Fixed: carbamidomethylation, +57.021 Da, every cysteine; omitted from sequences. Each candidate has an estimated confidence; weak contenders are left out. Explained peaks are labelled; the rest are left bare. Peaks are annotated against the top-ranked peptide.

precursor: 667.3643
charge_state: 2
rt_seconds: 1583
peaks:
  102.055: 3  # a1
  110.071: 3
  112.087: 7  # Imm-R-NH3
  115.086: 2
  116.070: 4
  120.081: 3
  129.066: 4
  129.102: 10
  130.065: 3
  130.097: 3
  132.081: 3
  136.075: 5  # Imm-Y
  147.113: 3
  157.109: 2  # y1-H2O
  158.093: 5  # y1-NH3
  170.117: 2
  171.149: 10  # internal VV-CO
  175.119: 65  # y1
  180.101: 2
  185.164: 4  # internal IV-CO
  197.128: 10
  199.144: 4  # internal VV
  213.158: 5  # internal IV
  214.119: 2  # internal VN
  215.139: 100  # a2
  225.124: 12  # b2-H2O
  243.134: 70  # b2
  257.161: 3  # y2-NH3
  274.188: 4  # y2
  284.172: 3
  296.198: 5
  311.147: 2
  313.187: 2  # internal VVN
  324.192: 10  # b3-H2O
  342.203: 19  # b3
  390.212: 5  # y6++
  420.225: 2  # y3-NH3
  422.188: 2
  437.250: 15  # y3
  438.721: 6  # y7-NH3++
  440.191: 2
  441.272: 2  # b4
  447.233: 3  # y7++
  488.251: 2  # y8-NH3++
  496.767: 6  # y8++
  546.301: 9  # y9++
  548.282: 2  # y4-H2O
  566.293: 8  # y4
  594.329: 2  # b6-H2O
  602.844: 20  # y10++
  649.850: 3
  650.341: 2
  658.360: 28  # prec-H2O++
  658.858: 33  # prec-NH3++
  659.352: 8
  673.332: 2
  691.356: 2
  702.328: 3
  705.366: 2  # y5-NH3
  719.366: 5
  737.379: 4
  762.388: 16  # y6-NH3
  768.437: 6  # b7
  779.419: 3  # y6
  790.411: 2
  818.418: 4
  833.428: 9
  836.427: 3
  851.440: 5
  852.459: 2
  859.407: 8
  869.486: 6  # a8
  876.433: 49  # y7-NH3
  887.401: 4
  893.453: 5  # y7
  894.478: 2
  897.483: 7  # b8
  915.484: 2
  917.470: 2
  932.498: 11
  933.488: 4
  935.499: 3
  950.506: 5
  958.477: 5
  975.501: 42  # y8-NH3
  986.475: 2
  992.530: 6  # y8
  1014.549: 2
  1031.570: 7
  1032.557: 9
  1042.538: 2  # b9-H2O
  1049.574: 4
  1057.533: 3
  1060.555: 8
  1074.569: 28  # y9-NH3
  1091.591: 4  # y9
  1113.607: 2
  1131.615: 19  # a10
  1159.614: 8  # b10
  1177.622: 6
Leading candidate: EIVVNGREYVR - 99%
Modified residues: none | Molecular formula: C58H96N18O18 | Calculated mass: 1332.7150 Da | Precursor error: -0.7 ppm | Share of listed intensity explained: 77% | Cleavages seen: 9 of 10 | Neutral mass: 1332.714 Da | Stretches of unproven order: G6-R7

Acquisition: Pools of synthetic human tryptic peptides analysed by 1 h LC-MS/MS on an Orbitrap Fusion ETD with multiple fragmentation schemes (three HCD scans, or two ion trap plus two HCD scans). Sample conditions: run type: standard. Tandem mass spectra were obtained by HCD. No biological sample was used; the peptides were synthesised.